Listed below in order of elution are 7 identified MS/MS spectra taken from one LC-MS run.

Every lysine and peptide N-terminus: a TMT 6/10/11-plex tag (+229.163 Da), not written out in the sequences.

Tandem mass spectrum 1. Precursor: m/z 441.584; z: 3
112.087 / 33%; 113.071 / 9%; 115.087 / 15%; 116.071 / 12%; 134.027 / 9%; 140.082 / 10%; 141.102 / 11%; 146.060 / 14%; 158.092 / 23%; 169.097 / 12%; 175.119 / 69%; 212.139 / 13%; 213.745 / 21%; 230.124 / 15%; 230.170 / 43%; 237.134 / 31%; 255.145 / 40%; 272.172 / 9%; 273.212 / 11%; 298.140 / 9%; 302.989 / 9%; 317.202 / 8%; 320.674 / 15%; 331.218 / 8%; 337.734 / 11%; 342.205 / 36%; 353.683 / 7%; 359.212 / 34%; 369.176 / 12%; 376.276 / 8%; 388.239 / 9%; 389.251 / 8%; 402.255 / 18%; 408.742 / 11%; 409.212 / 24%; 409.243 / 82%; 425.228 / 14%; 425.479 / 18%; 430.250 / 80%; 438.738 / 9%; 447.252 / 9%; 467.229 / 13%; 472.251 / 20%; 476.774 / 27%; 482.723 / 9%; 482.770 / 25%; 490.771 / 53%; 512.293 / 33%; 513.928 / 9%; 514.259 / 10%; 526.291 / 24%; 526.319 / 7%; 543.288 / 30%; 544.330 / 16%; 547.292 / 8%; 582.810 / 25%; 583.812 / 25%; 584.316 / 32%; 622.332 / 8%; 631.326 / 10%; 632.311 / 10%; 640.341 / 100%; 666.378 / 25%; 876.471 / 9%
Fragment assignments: y1 = 175.119, y2 = 272.172, y4 = 472.251, y5 = 543.288, y6 = 640.341, y6++ = 320.674, y8++ = 447.252, y9++ = 482.770, b1 = 359.212, b2 = 430.250, b4++ = 342.205, b7++ = 490.771, b8++ = 526.291, y1-NH3 = 158.092, y2-NH3 = 255.145, y6-H2O = 622.332, y8-NH3 = 876.471, y8-NH3++ = 438.738, b4-NH3 = 666.378, a1 = 331.218, a2 = 402.255, int(AP-CO) = 141.102, int(AP) = 169.097, int(PAE) = 298.140, int(PAEA) = 369.176, immonium R-NH3 = 112.087, intact tag = 230.170
Best match: EAPRPAEAPR
Assignment confidence: 0.99
Lower-ranked matches: none in contention

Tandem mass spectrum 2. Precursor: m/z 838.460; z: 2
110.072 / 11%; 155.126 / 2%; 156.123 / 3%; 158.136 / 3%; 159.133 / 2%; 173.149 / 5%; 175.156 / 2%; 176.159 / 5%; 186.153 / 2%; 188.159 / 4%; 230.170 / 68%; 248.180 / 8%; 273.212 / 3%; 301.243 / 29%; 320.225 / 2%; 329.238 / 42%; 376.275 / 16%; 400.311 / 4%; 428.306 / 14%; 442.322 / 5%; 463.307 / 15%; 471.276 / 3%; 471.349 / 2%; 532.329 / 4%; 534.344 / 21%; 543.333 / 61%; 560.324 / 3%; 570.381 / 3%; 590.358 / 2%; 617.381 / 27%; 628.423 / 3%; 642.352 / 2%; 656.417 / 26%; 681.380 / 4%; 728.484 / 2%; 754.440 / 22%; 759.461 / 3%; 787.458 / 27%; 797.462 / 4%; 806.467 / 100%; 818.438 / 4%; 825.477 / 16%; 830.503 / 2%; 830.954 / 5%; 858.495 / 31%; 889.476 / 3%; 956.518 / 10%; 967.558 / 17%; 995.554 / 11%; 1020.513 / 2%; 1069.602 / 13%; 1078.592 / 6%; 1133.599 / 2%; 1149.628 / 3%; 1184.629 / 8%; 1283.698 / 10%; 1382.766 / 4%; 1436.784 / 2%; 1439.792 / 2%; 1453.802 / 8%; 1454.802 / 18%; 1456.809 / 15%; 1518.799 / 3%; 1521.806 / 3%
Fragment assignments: y1 = 376.275, y2 = 463.307, y3 = 534.344, y4 = 681.380, y5 = 818.438, y6 = 889.476, y7 = 1020.513, y8 = 1133.599, b1 = 329.238, b2 = 428.306, b3 = 543.333, b4 = 656.417, b5 = 787.458, b6 = 858.495, b7 = 995.554, y4-CH4SO = 617.381, y5-CH4SO = 754.440, y6-CH4SO = 825.477, y7-CH4SO = 956.518, y8-CH4SO = 1069.602, y9-CH4SO = 1184.629, y10-CH4SO = 1283.698, b8-CH4SO = 1078.592, b9-CH4SO = 1149.628, a1 = 301.243, a2 = 400.311, a4 = 628.423, a5 = 759.461, a6 = 830.503, a7 = 967.558, precursor-CH4SO++ = 806.467, immonium H = 110.072, intact tag = 230.170
Best match: VVDLMAHM[Oxidation]ASK
Assignment confidence: 0.99
Lower-ranked matches: none in contention

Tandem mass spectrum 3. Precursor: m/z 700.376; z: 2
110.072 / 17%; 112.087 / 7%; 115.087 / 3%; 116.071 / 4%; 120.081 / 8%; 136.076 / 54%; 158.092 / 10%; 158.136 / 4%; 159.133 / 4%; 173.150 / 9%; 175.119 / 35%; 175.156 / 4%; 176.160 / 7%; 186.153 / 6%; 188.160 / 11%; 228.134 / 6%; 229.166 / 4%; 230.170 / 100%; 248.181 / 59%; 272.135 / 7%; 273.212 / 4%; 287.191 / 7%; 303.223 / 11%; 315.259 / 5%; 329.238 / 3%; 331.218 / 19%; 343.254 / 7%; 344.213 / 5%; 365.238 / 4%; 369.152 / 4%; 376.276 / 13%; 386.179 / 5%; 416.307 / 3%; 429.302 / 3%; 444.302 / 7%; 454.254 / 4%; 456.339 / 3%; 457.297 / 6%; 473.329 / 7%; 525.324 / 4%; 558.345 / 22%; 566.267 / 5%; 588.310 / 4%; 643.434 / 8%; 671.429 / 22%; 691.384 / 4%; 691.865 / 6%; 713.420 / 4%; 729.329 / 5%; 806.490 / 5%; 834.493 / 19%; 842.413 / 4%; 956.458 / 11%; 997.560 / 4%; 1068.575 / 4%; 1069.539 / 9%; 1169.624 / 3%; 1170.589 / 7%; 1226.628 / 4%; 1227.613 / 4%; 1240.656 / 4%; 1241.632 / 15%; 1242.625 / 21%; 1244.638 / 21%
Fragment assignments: y1 = 175.119, y4 = 566.267, y5 = 729.329, y6 = 842.413, y7 = 956.458, y8 = 1069.539, b1 = 331.218, b2 = 444.302, b3 = 558.345, b4 = 671.429, b5 = 834.493, b6 = 997.560, y1-NH3 = 158.092, y2-NH3 = 272.135, y3-NH3 = 386.179, a1 = 303.223, a2 = 416.307, a4 = 643.434, precursor-NH3++ = 691.865, immonium R-NH3 = 112.087, immonium Y = 136.076, intact tag = 230.170
Best match: TINLYYNNR
Assignment confidence: 0.99
Lower-ranked matches: none in contention

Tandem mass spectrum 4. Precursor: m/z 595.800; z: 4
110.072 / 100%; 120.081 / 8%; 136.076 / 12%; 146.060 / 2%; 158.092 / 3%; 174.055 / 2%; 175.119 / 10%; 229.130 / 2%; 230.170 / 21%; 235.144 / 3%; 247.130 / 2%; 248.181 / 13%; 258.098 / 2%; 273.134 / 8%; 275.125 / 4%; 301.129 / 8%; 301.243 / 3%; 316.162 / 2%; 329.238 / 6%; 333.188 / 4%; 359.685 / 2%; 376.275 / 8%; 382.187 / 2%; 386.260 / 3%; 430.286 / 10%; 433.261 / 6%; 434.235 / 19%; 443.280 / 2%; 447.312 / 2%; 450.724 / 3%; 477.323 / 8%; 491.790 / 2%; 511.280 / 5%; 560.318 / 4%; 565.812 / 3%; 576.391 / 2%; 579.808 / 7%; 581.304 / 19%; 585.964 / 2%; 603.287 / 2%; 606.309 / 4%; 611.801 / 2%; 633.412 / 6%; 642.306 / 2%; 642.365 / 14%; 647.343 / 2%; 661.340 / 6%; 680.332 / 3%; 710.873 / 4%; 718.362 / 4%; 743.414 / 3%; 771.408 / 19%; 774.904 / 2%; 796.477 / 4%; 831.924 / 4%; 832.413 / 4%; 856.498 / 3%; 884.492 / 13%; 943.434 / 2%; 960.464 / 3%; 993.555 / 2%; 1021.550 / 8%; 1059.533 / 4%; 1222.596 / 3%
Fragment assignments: y1 = 175.119, y3 = 333.188, y4 = 434.235, y5 = 581.304, y6 = 718.362, y6++ = 359.685, y7 = 832.413, y8 = 960.464, y9 = 1059.533, y10 = 1222.596, y10++ = 611.801, y11++ = 680.332, b1 = 329.238, b2 = 430.286, b4 = 642.365, b5 = 771.408, b6 = 884.492, b7 = 1021.550, b7++ = 511.280, b8++ = 579.808, b9++ = 661.340, b10++ = 710.873, b11++ = 774.904, b12++ = 831.924, y1-NH3 = 158.092, y2-NH3 = 229.130, y3-NH3 = 316.162, y8-NH3 = 943.434, y10-NH3++ = 603.287, a1 = 301.243, a5 = 743.414, a6 = 856.498, a7 = 993.555, int(HH-CO) = 247.130, int(HY-CO) = 273.134, int(HH) = 275.125, int(HY) = 301.129, immonium H = 110.072, immonium F = 120.081, immonium Y = 136.076, intact tag = 230.170
Best match: VTPDELHHYVQNHFTSAR
Assignment confidence: 0.99
Lower-ranked matches: none in contention

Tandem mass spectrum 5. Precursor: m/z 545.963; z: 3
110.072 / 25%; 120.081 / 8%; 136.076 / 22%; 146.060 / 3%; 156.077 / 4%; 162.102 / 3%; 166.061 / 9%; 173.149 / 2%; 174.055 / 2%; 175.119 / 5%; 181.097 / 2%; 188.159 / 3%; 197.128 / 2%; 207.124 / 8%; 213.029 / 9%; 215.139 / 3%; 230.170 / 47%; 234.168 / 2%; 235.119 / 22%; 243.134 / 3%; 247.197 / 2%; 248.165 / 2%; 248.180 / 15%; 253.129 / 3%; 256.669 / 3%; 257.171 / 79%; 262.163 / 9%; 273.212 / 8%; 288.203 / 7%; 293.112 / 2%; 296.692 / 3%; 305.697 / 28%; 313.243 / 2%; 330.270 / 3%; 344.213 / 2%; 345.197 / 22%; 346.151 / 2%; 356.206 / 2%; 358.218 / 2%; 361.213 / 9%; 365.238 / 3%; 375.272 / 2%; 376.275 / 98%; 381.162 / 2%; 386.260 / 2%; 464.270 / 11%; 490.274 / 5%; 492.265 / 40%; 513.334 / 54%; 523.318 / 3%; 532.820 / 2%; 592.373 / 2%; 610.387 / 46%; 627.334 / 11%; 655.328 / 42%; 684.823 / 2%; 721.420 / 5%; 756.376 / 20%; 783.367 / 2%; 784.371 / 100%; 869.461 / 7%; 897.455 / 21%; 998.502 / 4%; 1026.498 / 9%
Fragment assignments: y1 = 376.275, y2 = 513.334, y2++ = 257.171, y3 = 610.387, y3++ = 305.697, b1 = 345.197, b2 = 492.265, b3 = 655.328, b4 = 784.371, b5 = 897.455, b6 = 1026.498, y3-H2O = 592.373, y4-H2O = 721.420, y4-H2O++ = 361.213, a2 = 464.270, a3 = 627.334, a4 = 756.376, a5 = 869.461, a6 = 998.502, int(PH-CO) = 207.124, int(EL-CO) = 215.139, int(PH) = 235.119, int(EL) = 243.134, int(YE) = 293.112, immonium H = 110.072, immonium F = 120.081, immonium Y = 136.076, intact tag = 230.170
Best match: DFYELEPHK
Assignment confidence: 0.99
Lower-ranked matches: none in contention

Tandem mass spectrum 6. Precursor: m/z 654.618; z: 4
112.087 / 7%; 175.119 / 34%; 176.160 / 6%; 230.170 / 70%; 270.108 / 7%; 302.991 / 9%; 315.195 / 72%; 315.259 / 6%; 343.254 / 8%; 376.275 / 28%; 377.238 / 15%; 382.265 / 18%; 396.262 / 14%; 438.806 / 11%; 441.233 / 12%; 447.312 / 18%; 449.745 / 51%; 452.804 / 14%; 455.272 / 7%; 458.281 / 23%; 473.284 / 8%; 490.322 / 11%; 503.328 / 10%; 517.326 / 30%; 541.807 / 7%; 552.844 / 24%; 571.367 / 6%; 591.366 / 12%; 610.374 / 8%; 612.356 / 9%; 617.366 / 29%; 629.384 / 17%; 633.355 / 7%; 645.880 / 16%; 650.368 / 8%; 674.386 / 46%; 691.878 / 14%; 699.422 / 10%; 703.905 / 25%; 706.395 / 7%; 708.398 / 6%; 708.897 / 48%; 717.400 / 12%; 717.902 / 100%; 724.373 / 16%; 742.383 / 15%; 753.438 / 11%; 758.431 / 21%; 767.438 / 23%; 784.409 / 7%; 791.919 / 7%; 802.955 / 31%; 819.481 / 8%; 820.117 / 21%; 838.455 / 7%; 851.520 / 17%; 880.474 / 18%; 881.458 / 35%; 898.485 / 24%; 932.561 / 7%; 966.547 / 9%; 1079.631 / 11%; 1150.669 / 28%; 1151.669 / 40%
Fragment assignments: y1 = 175.119, y5 = 629.384, y5++ = 315.195, y8 = 898.485, y8++ = 449.745, y10++ = 541.807, y14++ = 691.878, y16++ = 791.919, b3++ = 396.262, b4++ = 452.804, b5++ = 517.326, b6++ = 552.844, b7++ = 617.366, b8++ = 645.880, b9++ = 674.386, b10++ = 717.902, b11++ = 767.438, b12++ = 802.955, y5-NH3 = 612.356, y7-NH3 = 784.409, y8-H2O = 880.474, y8-NH3 = 881.458, y8-NH3++ = 441.233, b10-H2O++ = 708.897, b11-H2O++ = 758.431, precursor-NH3++++ = 650.368, int(PGD) = 270.108, int(GQLR) = 455.272, immonium R-NH3 = 112.087, intact tag = 230.170
Best match: KGFLEAEGGSVALPGDGQLRR
Assignment confidence: 0.99
Lower-ranked matches: none in contention
Probable second peptide in the scan: LDLQYAK (2+), giving y1 = 376.275, y2 = 447.312, b2 = 458.281, b3 = 571.367, y3 = 610.374, b4 = 699.422, y5 = 851.520, y6 = 966.547

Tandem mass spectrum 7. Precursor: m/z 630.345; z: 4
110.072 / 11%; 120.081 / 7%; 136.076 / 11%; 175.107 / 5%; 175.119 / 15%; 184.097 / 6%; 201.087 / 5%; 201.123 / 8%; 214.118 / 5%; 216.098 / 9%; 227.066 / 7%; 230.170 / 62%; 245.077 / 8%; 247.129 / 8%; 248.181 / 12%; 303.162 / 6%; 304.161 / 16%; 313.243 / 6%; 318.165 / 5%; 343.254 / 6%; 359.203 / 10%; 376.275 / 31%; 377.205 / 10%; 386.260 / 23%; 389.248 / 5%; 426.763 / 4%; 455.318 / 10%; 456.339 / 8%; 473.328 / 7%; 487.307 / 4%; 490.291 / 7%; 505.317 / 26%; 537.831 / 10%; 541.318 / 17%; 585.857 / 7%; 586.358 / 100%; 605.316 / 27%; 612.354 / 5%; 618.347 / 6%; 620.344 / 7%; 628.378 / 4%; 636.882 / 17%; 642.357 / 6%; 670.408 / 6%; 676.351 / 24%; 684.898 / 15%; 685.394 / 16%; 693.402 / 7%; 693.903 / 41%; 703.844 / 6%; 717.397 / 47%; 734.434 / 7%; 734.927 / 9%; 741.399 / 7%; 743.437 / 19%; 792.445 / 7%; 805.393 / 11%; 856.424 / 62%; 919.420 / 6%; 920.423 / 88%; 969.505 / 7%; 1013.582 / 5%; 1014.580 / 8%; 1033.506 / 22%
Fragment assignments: y1 = 376.275, y2 = 505.317, y3 = 620.344, y4 = 717.397, y4++ = 359.203, y5++ = 537.831, y6++ = 586.358, y7++ = 636.882, y8++ = 693.903, y9++ = 743.437, b1 = 377.205, b2 = 490.291, b3 = 605.316, b4 = 676.351, b5 = 805.393, b6 = 920.423, b7 = 1033.506, y2-H2O = 487.307, y8-H2O++ = 684.898, y8-NH3++ = 685.394, y9-H2O++ = 734.434, y9-NH3++ = 734.927, b3-CH4SO = 541.318, b4-CH4SO = 612.354, b5-CH4SO = 741.399, b6-CH4SO = 856.424, b7-CH4SO = 969.505, int(AE) = 201.087, int(VN) = 214.118, int(NT) = 216.098, int(ED-H2O) = 227.066, int(ED) = 245.077, int(PK) = 455.318, int(NTPK) = 670.408, intact tag = 230.170
Best match: M[Oxidation]LDAEDIVNTPKPDEK
Assignment confidence: 0.99
Lower-ranked matches: none in contention

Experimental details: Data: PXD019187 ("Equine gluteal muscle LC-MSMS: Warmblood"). Sample origin: Equus caballus. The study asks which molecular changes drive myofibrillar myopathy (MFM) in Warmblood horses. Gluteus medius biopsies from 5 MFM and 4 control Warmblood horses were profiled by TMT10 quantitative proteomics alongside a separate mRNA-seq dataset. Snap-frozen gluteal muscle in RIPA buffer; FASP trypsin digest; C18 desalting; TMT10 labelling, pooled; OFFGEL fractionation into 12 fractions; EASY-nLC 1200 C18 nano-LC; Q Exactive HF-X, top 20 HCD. Experimental condition: strain: Warmblood; material: gluteus medius muscle; mixed groups: myofibrillar myopathy and control horses in one TMT10 set; extract: RIPA buffer protein extract, tryptic peptides. The digestion used trypsin.